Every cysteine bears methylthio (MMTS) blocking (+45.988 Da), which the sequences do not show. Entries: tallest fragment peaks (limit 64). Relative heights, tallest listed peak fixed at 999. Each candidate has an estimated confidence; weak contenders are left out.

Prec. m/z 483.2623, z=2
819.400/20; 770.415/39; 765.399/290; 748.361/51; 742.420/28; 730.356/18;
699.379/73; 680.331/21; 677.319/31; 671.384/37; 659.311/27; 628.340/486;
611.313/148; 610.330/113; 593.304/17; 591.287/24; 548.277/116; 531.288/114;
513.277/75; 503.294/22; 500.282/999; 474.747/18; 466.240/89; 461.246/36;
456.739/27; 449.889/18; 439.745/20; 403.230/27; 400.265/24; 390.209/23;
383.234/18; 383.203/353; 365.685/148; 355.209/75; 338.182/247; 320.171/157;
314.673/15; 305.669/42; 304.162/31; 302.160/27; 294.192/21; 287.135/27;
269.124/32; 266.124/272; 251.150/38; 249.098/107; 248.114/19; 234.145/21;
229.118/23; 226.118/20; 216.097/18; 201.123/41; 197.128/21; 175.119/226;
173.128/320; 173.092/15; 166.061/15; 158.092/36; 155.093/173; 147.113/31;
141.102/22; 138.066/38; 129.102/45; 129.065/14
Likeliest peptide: SLHQPVER
Match confidence: 0.99
Other possibilities: nothing close
PTMs: none
Elemental formula: C41H68N14O13
Intensity explained: 71%
Bond coverage: 7 of 7
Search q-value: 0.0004
Protein match: Uncharacterized protein (AXG93_2381s1380, A0A176VQ56)
Measured neutral mass: 964.510 Da
Order taken from the database: none
Matched peaks:
  500.282 y4
  628.340 y5
  383.203 y6 2+
  173.128 a2
  765.399 y6
  266.124 int HQ
  338.182 b3
  175.119 y1
  320.171 b3-H2O
  611.313 y5-NH3
  610.330 y5-H2O
  466.240 b4
  305.669 y5-H2O 2+
  201.123 b2
  251.150 int LH
  158.092 y1-NH3
  304.162 y2
  287.135 y2-NH3
  403.230 y3
  229.118 int VE
  197.128 int PV
  226.118 int QP
  439.745 y7 2+
  474.747 precursor-NH3 2+
  314.673 y5 2+

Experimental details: This one is from Marchantia polymorpha. Digestion was done with trypsin. Note that the data were acquired on Orbitrap Exploris 480 with HCD fragmentation.